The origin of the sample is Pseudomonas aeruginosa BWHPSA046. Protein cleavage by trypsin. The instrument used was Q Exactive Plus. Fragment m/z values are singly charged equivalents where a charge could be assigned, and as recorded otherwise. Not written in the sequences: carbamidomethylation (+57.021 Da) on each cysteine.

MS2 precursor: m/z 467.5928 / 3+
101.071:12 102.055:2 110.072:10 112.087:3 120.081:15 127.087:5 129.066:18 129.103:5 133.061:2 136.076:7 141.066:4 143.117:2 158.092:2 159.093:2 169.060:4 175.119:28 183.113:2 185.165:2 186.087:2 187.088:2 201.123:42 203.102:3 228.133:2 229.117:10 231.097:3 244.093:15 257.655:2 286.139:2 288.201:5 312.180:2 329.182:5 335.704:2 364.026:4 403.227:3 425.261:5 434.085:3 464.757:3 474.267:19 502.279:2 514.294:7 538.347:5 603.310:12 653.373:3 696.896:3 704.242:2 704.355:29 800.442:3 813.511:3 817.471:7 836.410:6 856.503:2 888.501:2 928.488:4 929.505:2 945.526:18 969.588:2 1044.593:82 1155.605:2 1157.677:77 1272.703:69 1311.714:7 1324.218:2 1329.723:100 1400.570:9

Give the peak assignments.
ion	m/z
y1 +R	175.119
y4 +PIE	514.294
y4++	257.655
y5++ +R	335.704
y6 +F	817.471
y7 +Q	945.526
y8 +V	1044.593
y9 +I	1157.677
y10 +D	1272.703
y11 +G	1329.723
b2 +AG	129.066
b3 +D	244.093
y1-NH3	158.092
y5-NH3	653.373
y6-NH3	800.442
y7-NH3++	464.757
y11-H2O	1311.714
a2	101.071
internal DI-CO	201.123
internal VQ	228.133
internal DI	229.117
internal GDI	286.139
E immonium	102.055
R-NH3 immonium	112.087
F immonium	120.081

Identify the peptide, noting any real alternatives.
* AGDIVQFRPIER (secure)

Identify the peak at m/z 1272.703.
The ion y10 accounts for m/z 1272.703: the last 10 residues (DIVQFRPIER), charge 1+.

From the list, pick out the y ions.
y1, y4, y5, y6, y7, y8, y9, y10 and y11.